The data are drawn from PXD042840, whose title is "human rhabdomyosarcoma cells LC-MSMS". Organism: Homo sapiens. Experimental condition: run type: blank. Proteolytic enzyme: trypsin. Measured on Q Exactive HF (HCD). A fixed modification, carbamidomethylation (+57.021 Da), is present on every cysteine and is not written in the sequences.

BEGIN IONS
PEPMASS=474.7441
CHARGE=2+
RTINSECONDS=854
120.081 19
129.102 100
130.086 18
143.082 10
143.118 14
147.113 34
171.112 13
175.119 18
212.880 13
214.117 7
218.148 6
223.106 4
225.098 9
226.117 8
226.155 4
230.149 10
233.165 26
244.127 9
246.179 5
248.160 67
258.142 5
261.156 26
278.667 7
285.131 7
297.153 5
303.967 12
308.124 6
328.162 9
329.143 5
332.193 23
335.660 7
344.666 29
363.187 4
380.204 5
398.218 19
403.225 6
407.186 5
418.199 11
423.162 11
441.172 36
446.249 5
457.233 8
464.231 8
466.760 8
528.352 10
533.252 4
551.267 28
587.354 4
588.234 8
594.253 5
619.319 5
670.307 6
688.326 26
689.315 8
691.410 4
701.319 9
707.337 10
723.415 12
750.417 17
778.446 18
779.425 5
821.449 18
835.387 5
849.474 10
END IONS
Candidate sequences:
1) LFHSTDTK	almost certain
Chemical formula: C42H65N11O14
Monoisotopic mass: 947.4712 Da
Error: +2.5 ppm
Source protein: E3 ubiquitin-protein ligase RNF114 (RNF114, Q9Y508)
Taxon: Homo sapiens
Neutral mass: 947.474 Da
Order not shown by the fragments: none
Annotation: 120.081 (imm. F); 129.102 (y1-H2O); 130.086 (y1-NH3); 147.113 (y1); 225.098 (int. HS); 230.149 (y2-H2O); 233.165 (a2); 248.160 (y2); 261.156 (b2); 335.660 (y6-H2O^2+); 344.666 (y6^2+); 363.187 (y3); 380.204 (b3-H2O); 398.218 (b3); 418.199 (y7^2+); 441.172 (int. HSTD); 464.231 (y4); 533.252 (y5-H2O); 551.267 (y5); 670.307 (y6-H2O); 688.326 (y6); 701.319 (b6); 835.387 (y7)
Another precursor seems to contribute: KAYGQALAK, 2+, precursor 475.28. Ions: 218.148 (y2); 587.354 (y6); 619.319 (b6); 750.417 (y7); 821.449 (y8)